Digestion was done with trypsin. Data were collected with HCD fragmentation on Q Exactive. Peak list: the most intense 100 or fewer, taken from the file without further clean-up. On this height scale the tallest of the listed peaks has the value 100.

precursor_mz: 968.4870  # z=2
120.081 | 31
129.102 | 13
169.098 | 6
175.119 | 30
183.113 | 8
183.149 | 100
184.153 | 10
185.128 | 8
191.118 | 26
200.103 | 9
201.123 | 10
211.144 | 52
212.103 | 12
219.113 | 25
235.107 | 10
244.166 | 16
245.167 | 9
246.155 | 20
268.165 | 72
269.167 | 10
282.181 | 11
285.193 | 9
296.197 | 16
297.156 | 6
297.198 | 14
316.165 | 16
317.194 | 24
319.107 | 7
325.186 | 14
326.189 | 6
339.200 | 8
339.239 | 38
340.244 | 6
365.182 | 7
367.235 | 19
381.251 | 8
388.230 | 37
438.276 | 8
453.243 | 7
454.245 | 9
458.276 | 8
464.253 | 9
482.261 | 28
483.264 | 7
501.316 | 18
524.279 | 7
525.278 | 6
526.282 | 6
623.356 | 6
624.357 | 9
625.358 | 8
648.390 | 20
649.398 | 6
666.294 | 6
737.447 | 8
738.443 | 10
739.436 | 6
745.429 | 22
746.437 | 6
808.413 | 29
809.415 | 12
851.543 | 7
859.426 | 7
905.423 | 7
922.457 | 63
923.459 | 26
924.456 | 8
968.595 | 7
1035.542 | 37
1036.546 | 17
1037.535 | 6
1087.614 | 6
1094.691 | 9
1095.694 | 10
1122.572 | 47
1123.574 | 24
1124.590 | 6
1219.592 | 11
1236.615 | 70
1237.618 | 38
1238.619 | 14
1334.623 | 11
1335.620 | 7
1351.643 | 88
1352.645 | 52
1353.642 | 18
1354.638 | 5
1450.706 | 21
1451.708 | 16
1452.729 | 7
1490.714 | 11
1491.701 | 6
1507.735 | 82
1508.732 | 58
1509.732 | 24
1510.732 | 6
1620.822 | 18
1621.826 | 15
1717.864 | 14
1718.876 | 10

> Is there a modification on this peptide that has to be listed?
Yes, the peptide carries carbamidomethylation on C12.

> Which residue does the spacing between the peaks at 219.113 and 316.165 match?
The step is 97.052; proline (P) has residue mass 97.053 and matches it.

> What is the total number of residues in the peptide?
The peptide has 18 residues.

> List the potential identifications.
AFPLGVDNSLNC(cam)FLAAAR
Assignment confidence: confident

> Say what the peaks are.
175.12: y1; 246.16: y2; 317.19: y3; 388.23: y4; 501.32: y5; 808.41: y7; 922.46: y8; 1035.54: y9; 1122.57: y10; 1236.62: y11; 1351.64: y12; 1450.71: y13; 1507.74: y14; 1620.82: y15; 1717.86: y16; 219.11: b2; 316.17: b3; 905.42: y8-17; 1219.59: y11-17; 1334.62: y12-17; 1490.71: y14-17; 191.12: a2; 183.11: internal-SL-18; 183.15: internal-PL-28; 185.13: internal-LA; 201.12: internal-SL; 211.14: internal-PL; 268.17: internal-PLG; 367.24: internal-PLGV; 482.26: internal-PLGVD; 120.08: F immonium; 184.15: internal-PL-28 isotope; 269.17: internal-PLG isotope; 483.26: internal-PLGVD isotope; 809.42: y7 isotope; 923.46: y8 isotope; 924.46: y8 2nd isotope; 1036.55: y9 isotope; 1123.57: y10 isotope; 1237.62: y11 isotope; 1238.62: y11 2nd isotope; 1335.62: y12-17 isotope; 1352.65: y12 isotope; 1353.64: y12 2nd isotope; 1354.64: y12 3rd isotope; 1451.71: y13 isotope; 1508.73: y14 isotope; 1509.73: y14 2nd isotope; 1510.73: y14 3rd isotope; 1621.83: y15 isotope; 1718.88: y16 isotope

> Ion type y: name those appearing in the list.
y1, y2, y3, y4, y5, y7, y8, y9, y10, y11, y12, y13, y14, y15 and y16.

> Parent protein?
TRPM8 channel-associated factor 3 (Tcaf3, Q6QR59), residues 245 to 262.

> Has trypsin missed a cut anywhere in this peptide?
No site was missed.

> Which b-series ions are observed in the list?
b2 and b3.